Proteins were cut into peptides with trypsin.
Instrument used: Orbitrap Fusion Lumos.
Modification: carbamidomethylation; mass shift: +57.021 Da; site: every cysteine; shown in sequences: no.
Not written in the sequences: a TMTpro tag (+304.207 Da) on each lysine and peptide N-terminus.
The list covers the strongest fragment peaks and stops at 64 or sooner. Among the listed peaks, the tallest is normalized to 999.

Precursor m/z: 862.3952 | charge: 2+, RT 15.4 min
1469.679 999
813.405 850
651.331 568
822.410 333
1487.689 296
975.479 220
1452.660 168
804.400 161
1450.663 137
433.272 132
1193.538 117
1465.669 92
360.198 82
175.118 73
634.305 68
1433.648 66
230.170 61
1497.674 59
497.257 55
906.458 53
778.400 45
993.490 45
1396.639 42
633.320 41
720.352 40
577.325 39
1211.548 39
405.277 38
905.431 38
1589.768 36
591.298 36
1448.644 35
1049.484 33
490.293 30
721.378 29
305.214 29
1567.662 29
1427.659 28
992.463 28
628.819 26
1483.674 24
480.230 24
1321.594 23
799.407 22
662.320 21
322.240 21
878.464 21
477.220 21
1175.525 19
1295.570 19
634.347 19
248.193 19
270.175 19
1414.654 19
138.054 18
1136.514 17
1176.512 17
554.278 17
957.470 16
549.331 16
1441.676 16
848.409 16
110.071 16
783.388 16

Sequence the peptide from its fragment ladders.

Neutral mass 1722.776 Da (precursor m/z 862.3952, 2+).

The y series is read from the C-terminus and starts from water plus a proton (19.018):
y1 175.118: +156.100 = R
y3 360.198: +185.080 = maybe A + N, or G + Q; order not shown
y4 497.257: +137.059 = H
y5 554.278: +57.021 = G
y6 651.331: +97.053 = P
Step from the final y ion to the whole peptide (MH+): 1072.45 = a gap of unknown composition

b series (read from the N-terminus; start 1.007, a proton):
b1 433.272: +432.265 = Q with the terminal +304.21
b2 490.293: +57.021 = G
b3 577.325: +87.032 = S
b4 634.347: +57.022 = G
b5 721.378: +87.031 = S
b6 778.400: +57.022 = G
b7 906.458: +128.058 = Q

Joining the ladders at b 906.458 and y 651.331: 167.00 = S(+79.97)

The steps fix QGSGSGQS(ph)PGH{185.080}R, where a mass stands for residues that they leave open.

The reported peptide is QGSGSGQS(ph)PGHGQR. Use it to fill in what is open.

185.080: GQ, 185.080 by calculation
Calculated mass 1722.776 Da; observed 1722.776 Da.

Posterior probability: 99%
Fragment annotation: 175.118: y1 | 360.198: y3 | 497.257: y4 | 554.278: y5 | 651.331: y6 | 433.272: b1 | 490.293: b2 | 577.325: b3 | 634.347: b4 | 721.378: b5 | 778.400: b6 | 906.458: b7 | 480.230: y4-17 | 634.305: y6-17 | 720.352: y7-98 | 848.409: y8-98 | 905.431: y9-98 | 992.463: y10-98 | 1049.484: y11-98 | 1136.514: y12-98 | 1193.538: y13-98 | 975.479: b8-98 | 662.320: b12-98(2+) | 405.277: a1 | 549.331: a3 | 878.464: a7 | 813.405: p-98(2+) | 477.220: int. PGHGQ | 110.071: Imm-H | 305.214: intact tag